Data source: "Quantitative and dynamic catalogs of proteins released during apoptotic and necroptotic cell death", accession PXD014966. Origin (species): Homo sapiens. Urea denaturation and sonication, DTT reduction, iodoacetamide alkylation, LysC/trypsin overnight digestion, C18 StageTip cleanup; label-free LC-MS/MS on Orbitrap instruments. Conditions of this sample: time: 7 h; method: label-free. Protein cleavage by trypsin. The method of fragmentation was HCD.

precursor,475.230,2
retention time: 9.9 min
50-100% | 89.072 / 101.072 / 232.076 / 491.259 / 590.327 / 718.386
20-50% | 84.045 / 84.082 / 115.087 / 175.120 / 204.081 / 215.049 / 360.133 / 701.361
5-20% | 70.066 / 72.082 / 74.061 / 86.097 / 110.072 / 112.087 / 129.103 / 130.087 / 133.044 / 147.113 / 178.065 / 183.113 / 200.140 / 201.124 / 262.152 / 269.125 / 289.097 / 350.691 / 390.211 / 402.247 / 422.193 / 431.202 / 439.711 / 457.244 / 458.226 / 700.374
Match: AC[Carbamidomethyl]QVTQSR
Posterior probability: 0.99
Modifications: carbamidomethylation on C2; Elemental formula: C36H64N14O14S; Intensity explained: 66%; Bonds covered: 7 of 7; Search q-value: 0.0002; Protein's organism: Homo sapiens
Fragment annotation:
  718.386 y6+
  491.259 y4+
  590.327 y5+
  232.076 b2+
  101.072 imm Q
  204.081 a2+
  175.120 y1+
  701.361 y6-NH3+
  360.133 b3+
  84.045 imm Q-NH3
  350.691 y6-H2O++
  262.152 y2+
  289.097 C[Carbamidomethyl]Q internal
  390.211 y3+
  431.202 y7-NH3++
  133.044 imm C(cam)
  457.244 QVTQ internal
  72.082 imm V
  74.061 imm T
  700.374 y6-H2O+
  439.711 y7++
  201.124 VT internal
  183.113 VT-H2O internal
  112.087 imm R-NH3